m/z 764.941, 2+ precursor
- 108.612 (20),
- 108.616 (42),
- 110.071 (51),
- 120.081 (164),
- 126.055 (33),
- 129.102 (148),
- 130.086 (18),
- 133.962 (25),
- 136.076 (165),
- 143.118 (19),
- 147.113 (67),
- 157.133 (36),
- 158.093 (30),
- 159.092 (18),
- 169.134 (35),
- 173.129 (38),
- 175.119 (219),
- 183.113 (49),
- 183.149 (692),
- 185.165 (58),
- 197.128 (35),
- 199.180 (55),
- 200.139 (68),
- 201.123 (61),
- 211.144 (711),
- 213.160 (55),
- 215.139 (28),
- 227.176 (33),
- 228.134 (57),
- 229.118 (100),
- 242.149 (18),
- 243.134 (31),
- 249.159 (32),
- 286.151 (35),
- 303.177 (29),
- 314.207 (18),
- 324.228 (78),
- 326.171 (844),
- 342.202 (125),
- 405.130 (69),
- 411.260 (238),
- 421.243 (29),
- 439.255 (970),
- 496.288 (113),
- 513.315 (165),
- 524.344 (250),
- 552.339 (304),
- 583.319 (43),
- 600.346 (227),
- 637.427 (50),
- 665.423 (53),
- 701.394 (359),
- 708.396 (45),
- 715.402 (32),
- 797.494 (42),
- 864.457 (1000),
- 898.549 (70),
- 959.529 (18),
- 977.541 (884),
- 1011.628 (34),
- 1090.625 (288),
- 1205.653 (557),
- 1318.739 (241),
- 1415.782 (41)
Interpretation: LPIDIIYTSPLQR
Confidence: almost certain, 99%
Mods: none
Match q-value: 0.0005
Marked peaks: 175.119 -> y1 | 303.177 -> y2 | 513.315 -> y4 | 600.346 -> y5 | 701.394 -> y6 | 864.457 -> y7 | 977.541 -> y8 | 1090.625 -> y9 | 1205.653 -> y10 | 1318.739 -> y11 | 1415.782 -> y12 | 708.396 -> y12^2 | 211.144 -> b2 | 324.228 -> b3 | 439.255 -> b4 | 552.339 -> b5 | 665.423 -> b6 | 158.093 -> y1-17 | 286.151 -> y2-17 | 496.288 -> y4-17 | 583.319 -> y5-17 | 959.529 -> y8-18 | 421.243 -> b4-18 | 183.149 -> a2 | 411.260 -> a4 | 524.344 -> a5 | 637.427 -> a6 | 199.180 -> internal II-28 | 201.123 -> internal ID-28 | 227.176 -> internal II | 229.118 -> internal ID | 242.149 -> internal LQ | 326.171 -> internal PID | 342.202 -> internal IDI | 715.402 -> internal PIDIIY | 136.076 -> imm Y

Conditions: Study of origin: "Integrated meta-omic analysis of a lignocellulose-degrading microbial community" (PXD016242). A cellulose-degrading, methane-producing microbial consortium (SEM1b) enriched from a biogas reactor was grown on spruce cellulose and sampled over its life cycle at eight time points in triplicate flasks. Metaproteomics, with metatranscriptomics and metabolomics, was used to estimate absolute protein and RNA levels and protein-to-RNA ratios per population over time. Sample details: organism: SEM1b microbial consortium (Ruminiclostridium thermocellum, Coprothermobacter proteolyticus, Methanothermobacter thermautotrophicus and others); material: cells from culture; medium: spruce cellulose medium; time: 13 h. Digested with trypsin. MS/MS on Q Exactive, fragmentation by HCD.